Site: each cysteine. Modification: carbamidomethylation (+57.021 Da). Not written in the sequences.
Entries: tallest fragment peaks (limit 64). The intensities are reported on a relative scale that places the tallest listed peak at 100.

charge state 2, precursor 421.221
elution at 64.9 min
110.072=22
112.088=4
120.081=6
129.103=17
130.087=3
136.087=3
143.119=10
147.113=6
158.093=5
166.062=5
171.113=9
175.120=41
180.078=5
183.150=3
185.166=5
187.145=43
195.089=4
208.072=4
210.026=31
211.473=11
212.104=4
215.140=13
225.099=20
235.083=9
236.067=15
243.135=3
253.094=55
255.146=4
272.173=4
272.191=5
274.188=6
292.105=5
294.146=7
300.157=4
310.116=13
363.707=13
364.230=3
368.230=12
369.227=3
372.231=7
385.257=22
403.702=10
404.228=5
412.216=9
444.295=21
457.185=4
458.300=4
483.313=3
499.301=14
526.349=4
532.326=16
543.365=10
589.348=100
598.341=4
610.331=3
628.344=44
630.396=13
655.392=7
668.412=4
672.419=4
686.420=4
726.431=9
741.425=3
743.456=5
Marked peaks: 175.120 y1; 385.257 y3; 532.326 y4; 589.348 y5; 363.707 y6^2; 253.094 b2; 310.116 b3; 457.185 b4; 158.093 y1-NH3; 368.230 y3-NH3; 235.083 b2-H2O; 292.105 b3-H2O; 225.099 a2; 412.216 p-H2O^2; 195.089 internal-HG; 110.072 imm H; 112.088 imm R-NH3; 120.081 imm F
Putative peptide: DHGFPIR
Est. probability: 0.99
Elemental formula: C38H56N12O10 | Backbone bonds with an ion: 5 of 6 | Taxon: Drosophila melanogaster | Order not fixed by the main ion series: P5-I6

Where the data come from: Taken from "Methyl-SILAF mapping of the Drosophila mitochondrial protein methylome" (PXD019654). Source species: Drosophila melanogaster. Digestion: trypsin. Fragmented by HCD.